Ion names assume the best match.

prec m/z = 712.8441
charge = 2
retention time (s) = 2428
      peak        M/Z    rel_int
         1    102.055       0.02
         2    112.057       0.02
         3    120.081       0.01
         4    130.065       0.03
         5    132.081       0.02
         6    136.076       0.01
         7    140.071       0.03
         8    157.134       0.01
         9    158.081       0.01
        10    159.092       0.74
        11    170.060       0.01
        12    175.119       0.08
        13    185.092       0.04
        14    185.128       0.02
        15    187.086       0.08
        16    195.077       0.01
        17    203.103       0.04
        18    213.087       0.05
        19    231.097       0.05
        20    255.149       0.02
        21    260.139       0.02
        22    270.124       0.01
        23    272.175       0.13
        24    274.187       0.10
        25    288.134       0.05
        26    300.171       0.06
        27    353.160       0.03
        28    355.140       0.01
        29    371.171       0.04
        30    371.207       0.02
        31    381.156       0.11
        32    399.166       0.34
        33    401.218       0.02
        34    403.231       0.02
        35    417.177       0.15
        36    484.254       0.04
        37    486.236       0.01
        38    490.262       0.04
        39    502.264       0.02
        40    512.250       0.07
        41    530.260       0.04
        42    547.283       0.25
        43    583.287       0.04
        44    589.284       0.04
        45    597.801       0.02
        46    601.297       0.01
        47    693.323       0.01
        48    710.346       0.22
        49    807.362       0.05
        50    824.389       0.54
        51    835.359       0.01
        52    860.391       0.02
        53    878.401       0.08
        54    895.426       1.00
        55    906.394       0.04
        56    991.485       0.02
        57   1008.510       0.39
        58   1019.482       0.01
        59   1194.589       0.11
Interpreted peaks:
y1 +R 175.119
y2 +V 274.187
y3 +E 403.231
y4 +S 490.262
y5 +G 547.283
y6 +Y 710.346
y7 +N 824.389
y8 +A 895.426
y9 +L 1008.510
y10 +W 1194.589
y10^2+ 597.801
b2 +ET 231.097
b3 +W 417.177
b4 +L 530.260
b5 +A 601.297
b7 +NY 878.401
y6-17 693.323
y7-17 807.362
y9-17 991.485
y10-17^2+ 589.284
b2-18 213.087
b3-18 399.166
b4-18 512.250
b5-18 583.287
b7-18 860.391
a1 102.055
a2 203.103
a4 502.264
int LA-28 157.134
int LA 185.128
int TW-28 260.139
int TW-18 270.124
int WL-28 272.175
int TW 288.134
int WL 300.171
int WLA 371.207
int TWL 401.218
Y immonium 136.076
W immonium 159.092
Top hit: ETWLANYGSEVR
How sure: 99%
Close rivals: none
Modified residues: none | Formula: C63H93N17O21 | Calculated monoisotopic mass: 1423.6732 Da | Share of listed intensity explained: 89% | Backbone bonds with an ion: 10 of 11 | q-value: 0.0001 | Order not shown by the fragments: E1-T2

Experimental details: Digested with trypsin. MS/MS on Orbitrap Exploris 480, fragmentation by HCD.